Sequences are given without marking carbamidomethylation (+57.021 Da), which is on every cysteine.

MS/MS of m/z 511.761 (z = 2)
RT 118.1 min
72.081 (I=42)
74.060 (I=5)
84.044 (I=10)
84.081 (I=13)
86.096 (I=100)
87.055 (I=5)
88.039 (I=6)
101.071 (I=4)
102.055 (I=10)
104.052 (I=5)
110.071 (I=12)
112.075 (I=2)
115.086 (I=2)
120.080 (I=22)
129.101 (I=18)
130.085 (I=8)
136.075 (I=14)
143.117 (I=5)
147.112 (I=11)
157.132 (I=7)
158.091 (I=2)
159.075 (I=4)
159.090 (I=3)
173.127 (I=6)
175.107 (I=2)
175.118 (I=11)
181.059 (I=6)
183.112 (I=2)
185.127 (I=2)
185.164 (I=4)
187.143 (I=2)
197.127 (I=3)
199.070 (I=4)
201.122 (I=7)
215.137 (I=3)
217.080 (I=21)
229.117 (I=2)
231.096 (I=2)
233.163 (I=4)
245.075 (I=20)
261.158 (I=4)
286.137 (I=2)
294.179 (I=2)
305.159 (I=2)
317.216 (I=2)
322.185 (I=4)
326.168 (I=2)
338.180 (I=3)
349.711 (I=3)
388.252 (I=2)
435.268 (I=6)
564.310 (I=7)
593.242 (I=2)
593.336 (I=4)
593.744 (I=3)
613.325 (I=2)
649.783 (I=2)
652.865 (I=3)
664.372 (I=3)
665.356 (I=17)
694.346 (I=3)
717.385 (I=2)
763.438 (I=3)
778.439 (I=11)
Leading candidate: DELTELFR (confident, 99%)
Modified residues: none
Formula: C45H71N11O16
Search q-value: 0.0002
Residues the ladder does not order: D1-E2
Marked peaks: 74.06 -> immonium T, 84.04 -> immonium E-H2O, 86.10 -> immonium L/I, 88.04 -> a1+, 102.06 -> immonium E, 120.08 -> immonium F, 158.09 -> y1-NH3+, 175.12 -> y1+, 187.14 -> int. LT-CO, 197.13 -> int. LT-H2O, 215.14 -> int. LT, 217.08 -> a2+, 231.10 -> int. TE, 233.16 -> int. LF-CO, 245.08 -> b2+, 261.16 -> int. LF, 305.16 -> y2-NH3+, 322.19 -> y2+, 435.27 -> y3+, 564.31 -> y4+, 665.36 -> y5+, 778.44 -> y6+

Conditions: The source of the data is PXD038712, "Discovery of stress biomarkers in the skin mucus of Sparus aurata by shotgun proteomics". The origin of the sample is Sparus aurata. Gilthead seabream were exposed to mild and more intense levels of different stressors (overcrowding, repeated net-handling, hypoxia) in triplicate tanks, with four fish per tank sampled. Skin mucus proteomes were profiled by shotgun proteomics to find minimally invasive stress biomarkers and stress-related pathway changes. The peptides result from digestion with trypsin. For these measurements the instrument was Q Exactive.